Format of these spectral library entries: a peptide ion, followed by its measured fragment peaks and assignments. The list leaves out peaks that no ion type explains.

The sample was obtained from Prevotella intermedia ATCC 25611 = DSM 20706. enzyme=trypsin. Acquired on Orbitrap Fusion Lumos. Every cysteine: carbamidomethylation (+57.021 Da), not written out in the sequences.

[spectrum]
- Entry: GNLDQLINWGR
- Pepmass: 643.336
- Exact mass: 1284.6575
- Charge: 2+
m/z (Th);RA;assignment
101.071;4;imm(Q)
155.045;16;b2-NH3
172.071;78;b2
175.119;16;y1
199.180;16;int. LI-CO
227.176;6;int. LI
229.118;6;int. LD
232.140;27;y2
244.093;7;int. DQ
257.160;9;a3
268.129;11;b3-NH3
285.156;16;b3
357.177;17;int. LDQ
382.172;4;b4-H2O
383.156;16;b4-NH3
400.182;12;b4
418.219;33;y3
470.259;6;int. LDQL
511.214;6;b5-NH3
515.234;9;y4-NH3
528.245;5;b5
532.262;93;y4
641.325;8;b6
645.346;100;y5
758.430;64;y6
869.462;24;y7-NH3
886.487;56;y7
984.488;8;y8-NH3
1001.514;94;y8
1114.597;14;y9
Conf.: secure